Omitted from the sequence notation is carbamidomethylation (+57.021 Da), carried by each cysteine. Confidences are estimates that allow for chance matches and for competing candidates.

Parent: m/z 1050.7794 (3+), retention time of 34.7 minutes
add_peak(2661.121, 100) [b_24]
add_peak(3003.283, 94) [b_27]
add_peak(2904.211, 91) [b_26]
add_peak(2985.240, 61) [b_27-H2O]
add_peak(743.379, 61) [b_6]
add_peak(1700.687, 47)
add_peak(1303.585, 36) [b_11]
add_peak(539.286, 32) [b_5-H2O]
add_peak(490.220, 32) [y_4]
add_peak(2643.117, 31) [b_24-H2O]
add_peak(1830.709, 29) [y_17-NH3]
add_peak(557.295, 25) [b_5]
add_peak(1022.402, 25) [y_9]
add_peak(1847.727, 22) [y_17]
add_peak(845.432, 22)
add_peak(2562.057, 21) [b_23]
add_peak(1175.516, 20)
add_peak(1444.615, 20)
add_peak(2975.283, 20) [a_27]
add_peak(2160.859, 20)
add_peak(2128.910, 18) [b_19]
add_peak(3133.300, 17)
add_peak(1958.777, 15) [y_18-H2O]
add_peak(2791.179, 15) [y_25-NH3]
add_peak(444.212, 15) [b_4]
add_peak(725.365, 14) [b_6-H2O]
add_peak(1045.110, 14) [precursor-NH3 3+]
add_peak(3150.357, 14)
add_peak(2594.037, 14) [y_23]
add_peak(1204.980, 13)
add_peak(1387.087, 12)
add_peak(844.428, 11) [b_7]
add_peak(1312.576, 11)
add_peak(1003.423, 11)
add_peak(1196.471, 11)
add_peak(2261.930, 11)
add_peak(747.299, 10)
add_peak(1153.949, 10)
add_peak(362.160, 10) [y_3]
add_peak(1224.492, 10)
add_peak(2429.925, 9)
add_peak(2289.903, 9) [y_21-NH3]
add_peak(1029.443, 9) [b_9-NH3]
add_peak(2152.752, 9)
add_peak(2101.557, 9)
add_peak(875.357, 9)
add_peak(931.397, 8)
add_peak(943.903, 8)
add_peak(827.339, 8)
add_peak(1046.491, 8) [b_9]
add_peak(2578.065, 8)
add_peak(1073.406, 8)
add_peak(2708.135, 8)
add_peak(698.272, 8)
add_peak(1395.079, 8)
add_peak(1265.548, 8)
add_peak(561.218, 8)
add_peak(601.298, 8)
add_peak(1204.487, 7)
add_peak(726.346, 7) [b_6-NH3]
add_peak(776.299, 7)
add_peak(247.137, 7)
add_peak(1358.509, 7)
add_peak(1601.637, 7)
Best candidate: DNLTLWTSDQEPDNADANQGDM(+15.99)NVQDVE
Confidence: highly likely, 90%
Also possible: nothing close
Mods: oxidation on M22; Elemental formula: C127H192N36O56S; Theoretical neutral mass: 3149.3004 Da; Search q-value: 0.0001; Order not fixed by the main ion series: D1-T4, S8-D9, Q10-E11, P12-Q19, G20-N23

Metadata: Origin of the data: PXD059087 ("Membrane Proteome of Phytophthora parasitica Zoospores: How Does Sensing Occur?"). Sample species: Phytophthora nicotianae. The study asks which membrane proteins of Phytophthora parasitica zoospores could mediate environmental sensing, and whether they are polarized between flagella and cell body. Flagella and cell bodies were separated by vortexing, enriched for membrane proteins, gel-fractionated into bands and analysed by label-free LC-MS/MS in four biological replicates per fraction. Digestion protease: trypsin. Which instrument? timsTOF Pro.